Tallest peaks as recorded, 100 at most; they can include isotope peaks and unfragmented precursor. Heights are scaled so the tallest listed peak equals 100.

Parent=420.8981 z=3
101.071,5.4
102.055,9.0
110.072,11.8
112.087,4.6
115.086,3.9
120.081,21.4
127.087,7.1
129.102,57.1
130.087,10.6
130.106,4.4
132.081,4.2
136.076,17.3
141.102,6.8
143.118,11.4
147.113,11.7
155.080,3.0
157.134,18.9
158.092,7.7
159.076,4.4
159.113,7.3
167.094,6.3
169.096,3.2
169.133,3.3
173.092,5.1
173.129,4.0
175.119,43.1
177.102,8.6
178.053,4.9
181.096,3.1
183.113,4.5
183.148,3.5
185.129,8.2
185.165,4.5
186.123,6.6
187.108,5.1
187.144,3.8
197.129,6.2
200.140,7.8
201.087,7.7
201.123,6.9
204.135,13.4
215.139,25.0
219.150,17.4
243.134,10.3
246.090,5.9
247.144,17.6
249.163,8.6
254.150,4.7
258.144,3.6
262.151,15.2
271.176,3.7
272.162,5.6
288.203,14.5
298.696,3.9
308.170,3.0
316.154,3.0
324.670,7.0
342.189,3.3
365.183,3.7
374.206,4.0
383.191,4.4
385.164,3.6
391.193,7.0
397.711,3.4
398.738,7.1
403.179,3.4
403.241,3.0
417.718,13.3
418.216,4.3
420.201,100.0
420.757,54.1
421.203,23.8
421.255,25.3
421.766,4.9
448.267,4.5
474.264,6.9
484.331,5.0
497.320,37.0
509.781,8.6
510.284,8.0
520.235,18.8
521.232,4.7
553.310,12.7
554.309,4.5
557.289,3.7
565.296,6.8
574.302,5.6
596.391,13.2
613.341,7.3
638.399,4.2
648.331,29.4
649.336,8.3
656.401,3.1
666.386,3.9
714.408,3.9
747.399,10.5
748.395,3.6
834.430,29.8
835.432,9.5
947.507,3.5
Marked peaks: y(1) = 175.119, y(2) = 262.151, y(3) = 391.193, y(4) = 520.235, y(5) = 648.331, y(5)²⁺ = 324.670, y(6) = 747.399, y(6)²⁺ = 374.206, y(7) = 834.430, y(7)²⁺ = 417.718, y(8) = 947.507, y(8)²⁺ = 474.264, y(9)²⁺ = 509.781, y(10)²⁺ = 574.302, b(2) = 243.134, y(1)-NH3 = 158.092, y(5)-NH3²⁺ = 316.154, y(10)-H2O²⁺ = 565.296, a(2) = 215.139, int. ALS-H2O = 254.150, int. ALS = 272.162, imm(E) = 102.055, imm(R-NH3) = 112.087, y(7)²⁺ 13C = 418.216, y(9)²⁺ 13C = 510.284, y(5) 13C = 649.336, y(7) 13C = 835.432
Match: LEALSVKEESR
Probability: 0.99
Lower-ranked matches: -
PTMs: none; Monoisotopic mass: 1259.6721 Da; Intensity explained: 29%; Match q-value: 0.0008; Protein match: Ran-specific GTPase-activating protein (RANBP1, A0A3Q2GZK6); Position in protein: 260-270; Protein's organism: Equus caballus; Observed mass: 1259.672 Da; Stretches of unproven order: none

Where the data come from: Sample organism: Equus caballus. Experimental condition: material: embryo (conceptus). enzyme=trypsin. Instrument = Q Exactive HF; fragmentation = HCD.